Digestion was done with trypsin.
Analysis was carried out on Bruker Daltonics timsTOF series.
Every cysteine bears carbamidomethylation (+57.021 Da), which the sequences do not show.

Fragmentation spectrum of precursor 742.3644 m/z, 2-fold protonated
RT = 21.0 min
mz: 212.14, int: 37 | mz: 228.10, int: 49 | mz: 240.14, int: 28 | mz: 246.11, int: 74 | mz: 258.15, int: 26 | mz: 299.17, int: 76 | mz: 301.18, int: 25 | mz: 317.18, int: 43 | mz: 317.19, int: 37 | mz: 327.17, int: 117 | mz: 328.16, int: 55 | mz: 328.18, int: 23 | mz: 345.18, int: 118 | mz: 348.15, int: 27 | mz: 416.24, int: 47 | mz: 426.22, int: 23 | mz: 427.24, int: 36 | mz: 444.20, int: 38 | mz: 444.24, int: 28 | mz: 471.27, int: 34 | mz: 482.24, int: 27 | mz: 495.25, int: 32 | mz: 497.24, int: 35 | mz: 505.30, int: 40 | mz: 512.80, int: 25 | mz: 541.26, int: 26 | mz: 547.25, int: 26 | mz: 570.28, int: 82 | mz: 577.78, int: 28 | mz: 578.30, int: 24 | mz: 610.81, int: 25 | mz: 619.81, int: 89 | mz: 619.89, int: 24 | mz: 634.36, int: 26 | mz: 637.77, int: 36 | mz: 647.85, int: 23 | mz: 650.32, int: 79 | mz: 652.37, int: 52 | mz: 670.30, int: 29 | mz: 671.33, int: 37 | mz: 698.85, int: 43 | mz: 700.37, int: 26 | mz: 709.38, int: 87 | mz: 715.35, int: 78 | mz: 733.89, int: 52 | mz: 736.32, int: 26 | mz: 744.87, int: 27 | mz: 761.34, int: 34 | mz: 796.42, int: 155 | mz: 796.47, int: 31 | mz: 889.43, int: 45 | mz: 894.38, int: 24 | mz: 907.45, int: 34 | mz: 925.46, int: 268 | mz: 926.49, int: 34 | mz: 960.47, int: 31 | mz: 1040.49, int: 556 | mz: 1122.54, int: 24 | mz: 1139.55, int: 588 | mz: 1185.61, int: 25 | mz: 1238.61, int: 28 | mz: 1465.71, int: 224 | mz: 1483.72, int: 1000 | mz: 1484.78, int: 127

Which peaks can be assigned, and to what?
505.30 y4, 652.37 y5 +F, 709.38 y6 +G, 796.42 y7 +S, 925.46 y8 +E, 1040.49 y9 +D, 1139.55 y10 +V, 570.28 y10 2+, 1238.61 y11 +V, 619.81 y11 2+, 698.85 y13 2+ +GT, 246.11 b3 +SGT, 345.18 b4 +V, 444.24 b5 +V, 634.36 y5-H2O, 907.45 y8-H2O, 1122.54 y10-NH3, 610.81 y11-H2O 2+, 228.10 b3-H2O, 327.17 b4-H2O, 541.26 b6-H2O, 670.30 b7-H2O, 317.18 a4, 1483.72 precursor

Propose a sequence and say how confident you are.
SGTVVDESGFTKEK
Confidence: confident, 99%
Lower-ranked matches: none found

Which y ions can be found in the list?
y4, y5, y6, y7, y8, y9, y10, y11 and y13.

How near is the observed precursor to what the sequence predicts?
The error is -4.0 ppm, given a calculated m/z of 742.3674.

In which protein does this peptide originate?
NADP-specific glutamate dehydrogenase (gdhA, P00370, Escherichia coli), residues 265 to 278.

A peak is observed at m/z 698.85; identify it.
m/z 698.85 is identified as y13 2+, representing the last 13 residues (GTVVDESGFTKEK), charge 2+.